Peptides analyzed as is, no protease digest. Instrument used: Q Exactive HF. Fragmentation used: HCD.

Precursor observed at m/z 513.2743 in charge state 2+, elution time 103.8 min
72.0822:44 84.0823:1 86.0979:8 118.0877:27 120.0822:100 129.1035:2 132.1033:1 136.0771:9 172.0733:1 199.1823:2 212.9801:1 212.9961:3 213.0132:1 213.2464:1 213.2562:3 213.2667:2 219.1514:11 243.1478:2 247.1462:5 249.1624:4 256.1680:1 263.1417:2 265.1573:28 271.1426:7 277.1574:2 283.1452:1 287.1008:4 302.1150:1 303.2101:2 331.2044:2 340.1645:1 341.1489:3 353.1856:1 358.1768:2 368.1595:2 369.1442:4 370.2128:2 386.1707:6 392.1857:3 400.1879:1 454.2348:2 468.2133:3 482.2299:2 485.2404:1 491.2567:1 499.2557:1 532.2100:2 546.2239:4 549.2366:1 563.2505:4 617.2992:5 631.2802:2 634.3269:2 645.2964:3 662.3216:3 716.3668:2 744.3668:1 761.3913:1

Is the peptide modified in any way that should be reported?
No, none.

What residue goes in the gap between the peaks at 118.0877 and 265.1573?
That is a gap of 147.0696, so it matches phenylalanine (F) (residue mass 147.0684).

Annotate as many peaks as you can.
{"118.09": "y1", "265.16": "y2", "277.16": "b2", "392.19": "b3", "563.25": "b5", "662.32": "b6", "761.39": "b7", "247.15": "y2-H2O", "546.22": "b5-NH3", "645.30": "b6-NH3", "744.37": "b7-NH3", "249.16": "a2", "634.33": "a6", "172.07": "int NG", "256.17": "int GVV", "271.14": "int NGV", "287.10": "int DNG", "370.21": "int NGVV", "386.17": "int DNGV", "400.19": "int LDNG", "72.08": "imm. V", "86.10": "imm. L/I", "120.08": "imm. F", "136.08": "imm. Y"}

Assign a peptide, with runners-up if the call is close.
YLDNGVVFV
Reliability: 99%
Also possible: none

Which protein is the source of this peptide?
DNA damage-binding protein 1 (DDB1, Q16531), residues 316 to 324.

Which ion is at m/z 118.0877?
m/z 118.0877 represents y1, namely the last residue (V), charge 1+.